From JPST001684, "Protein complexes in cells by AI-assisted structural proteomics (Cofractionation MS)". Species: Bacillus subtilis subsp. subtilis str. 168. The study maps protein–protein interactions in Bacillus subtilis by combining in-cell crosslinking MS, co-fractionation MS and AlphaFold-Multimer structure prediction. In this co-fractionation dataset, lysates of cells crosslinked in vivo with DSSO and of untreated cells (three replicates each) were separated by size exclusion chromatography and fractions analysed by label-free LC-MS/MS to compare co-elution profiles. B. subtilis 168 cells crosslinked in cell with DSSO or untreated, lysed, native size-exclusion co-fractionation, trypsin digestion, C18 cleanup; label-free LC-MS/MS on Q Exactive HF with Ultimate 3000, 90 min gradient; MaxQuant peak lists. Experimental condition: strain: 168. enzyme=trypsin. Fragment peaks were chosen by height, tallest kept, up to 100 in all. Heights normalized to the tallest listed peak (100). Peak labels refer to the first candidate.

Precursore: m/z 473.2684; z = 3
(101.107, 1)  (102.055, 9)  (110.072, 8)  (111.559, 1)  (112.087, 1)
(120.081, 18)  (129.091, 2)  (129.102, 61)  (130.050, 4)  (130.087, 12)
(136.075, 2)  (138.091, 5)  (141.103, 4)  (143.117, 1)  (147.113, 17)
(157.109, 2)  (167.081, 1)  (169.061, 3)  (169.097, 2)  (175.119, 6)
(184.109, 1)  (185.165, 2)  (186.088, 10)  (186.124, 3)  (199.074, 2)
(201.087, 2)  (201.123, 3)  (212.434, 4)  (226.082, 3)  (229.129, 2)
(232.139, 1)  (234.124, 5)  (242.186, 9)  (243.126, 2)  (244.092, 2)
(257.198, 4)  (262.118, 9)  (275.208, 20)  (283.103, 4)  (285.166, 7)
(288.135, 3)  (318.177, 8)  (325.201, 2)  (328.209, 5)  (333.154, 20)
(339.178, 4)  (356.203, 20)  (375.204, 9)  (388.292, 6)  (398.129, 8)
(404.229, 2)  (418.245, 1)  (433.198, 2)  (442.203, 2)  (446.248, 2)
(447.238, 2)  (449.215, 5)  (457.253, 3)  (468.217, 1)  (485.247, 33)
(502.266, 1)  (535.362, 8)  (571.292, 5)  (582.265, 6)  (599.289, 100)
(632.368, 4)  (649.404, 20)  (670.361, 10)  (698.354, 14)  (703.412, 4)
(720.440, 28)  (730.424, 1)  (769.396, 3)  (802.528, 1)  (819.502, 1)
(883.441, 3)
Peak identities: 147.113 is y1 | 275.208 is y2 | 388.292 is y3 | 535.362 is y4 | 649.404 is y5 | 325.201 is y5++ | 720.440 is y6 | 819.502 is y7 | 285.166 is b2 | 356.203 is b3 | 485.247 is b4 | 243.126 is b4++ | 599.289 is b5 | 698.354 is b6 | 769.396 is b7 | 883.441 is b8 | 129.102 is y1-H2O | 130.087 is y1-NH3 | 257.198 is y2-H2O | 632.368 is y5-NH3 | 703.412 is y6-NH3 | 339.178 is b3-NH3 | 468.217 is b4-NH3 | 234.124 is b4-H2O++ | 582.265 is b5-NH3 | 328.209 is a3 | 457.253 is a4 | 571.292 is a5 | 670.361 is a6 | 186.088 is int. AN | 201.087 is int. AE | 226.082 is int. EN-H2O | 242.186 is int. LK | 244.092 is int. EN | 262.118 is int. NF | 333.154 is int. ANF | 375.204 is int. NFL | 101.107 is immonium K | 102.055 is immonium E | 112.087 is immonium R-NH3 | 120.081 is immonium F
Best match: RQAENVANFLKK
How sure: confident
Modifications: none; Formula: C62H104N20O18; Theoretical neutral mass: 1416.7837 Da; Mass error: -0.3 ppm; Matched intensity: 83%; Bond coverage: 10 of 11; Measured neutral mass: 1416.783 Da; Order not fixed by the main ion series: R1-Q2